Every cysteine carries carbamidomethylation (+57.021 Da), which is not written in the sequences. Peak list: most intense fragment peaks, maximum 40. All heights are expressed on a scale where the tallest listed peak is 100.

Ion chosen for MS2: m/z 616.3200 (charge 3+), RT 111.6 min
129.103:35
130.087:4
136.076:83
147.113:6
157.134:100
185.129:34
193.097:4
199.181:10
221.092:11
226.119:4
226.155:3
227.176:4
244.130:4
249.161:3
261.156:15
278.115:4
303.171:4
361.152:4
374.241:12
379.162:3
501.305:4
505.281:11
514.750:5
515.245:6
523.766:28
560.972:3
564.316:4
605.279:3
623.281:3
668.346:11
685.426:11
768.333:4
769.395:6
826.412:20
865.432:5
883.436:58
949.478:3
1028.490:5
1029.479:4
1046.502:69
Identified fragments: y1 +K (147.113); y2 +N (261.156); y3 +L (374.241); y4 +M (505.281); y5 +Y (668.346); y6 +T (769.395); y7 +G (826.412); y8 +G (883.436); y9 +Y (1046.502); y1-H2O (129.103); y1-NH3 (130.087); y2-NH3 (244.130); y8-H2O (865.432); y9-H2O (1028.490); y9-NH3 (1029.479); y9-H2O++ (514.750); y9-NH3++ (515.245); internal-AI-CO (157.134); internal-AI (185.129); internal-YG-CO (193.097); internal-YG (221.092); internal-YGG (278.115); internal-YGGT (379.162); imm. Y (136.076)
Proposed sequence: (+42.01)-FARLSAIYGGTYMLNK, 0.90
Error: -3.6 ppm
Share of listed intensity explained: 84%

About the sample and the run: organism=Homo sapiens. Dissociation method: HCD.